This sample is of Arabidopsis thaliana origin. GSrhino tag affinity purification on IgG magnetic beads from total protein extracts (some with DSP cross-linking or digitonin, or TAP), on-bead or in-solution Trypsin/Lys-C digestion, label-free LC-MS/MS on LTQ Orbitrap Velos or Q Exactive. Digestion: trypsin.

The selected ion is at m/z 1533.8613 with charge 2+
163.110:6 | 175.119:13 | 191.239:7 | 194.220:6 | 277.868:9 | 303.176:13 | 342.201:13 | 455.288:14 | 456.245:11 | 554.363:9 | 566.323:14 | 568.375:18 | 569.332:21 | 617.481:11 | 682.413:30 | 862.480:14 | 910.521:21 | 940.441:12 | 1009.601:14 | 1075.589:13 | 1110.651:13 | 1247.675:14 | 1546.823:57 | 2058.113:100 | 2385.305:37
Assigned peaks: [(175.119, "y1 +R"), (303.176, "y2 +Q"), (862.480, "y7"), (1075.589, "y10 +GGV"), (1247.675, "y12 +TA"), (1546.823, "y15 +GLE"), (2058.113, "y20"), (2385.305, "y23 +LDV"), (456.245, "b4"), (569.332, "b5 +L"), (682.413, "b6 +L"), (910.521, "b8 +LD"), (1009.601, "b9 +V"), (1110.651, "b10 +T"), (342.201, "int DLL"), (455.288, "int DLLL")]
Best hit: VQDLLLLDVTPLSLGLETAGGVMTTLIQR
Confidence in the match: 90%
Also possible: none found
Mods: none; Molecular formula: C136H236N34O43S; Precursor mass error: +1.1 ppm; Share of listed intensity explained: 81%; Bonds covered: 12 of 28; From protein: Heat shock 70 kDa protein 2 (HSP70-2, P22954); Location: 394-422; Order taken from the database: V1-L4, L7-D8, P11-L14, G15-E17, T18-A19, G20-V22, M23-I27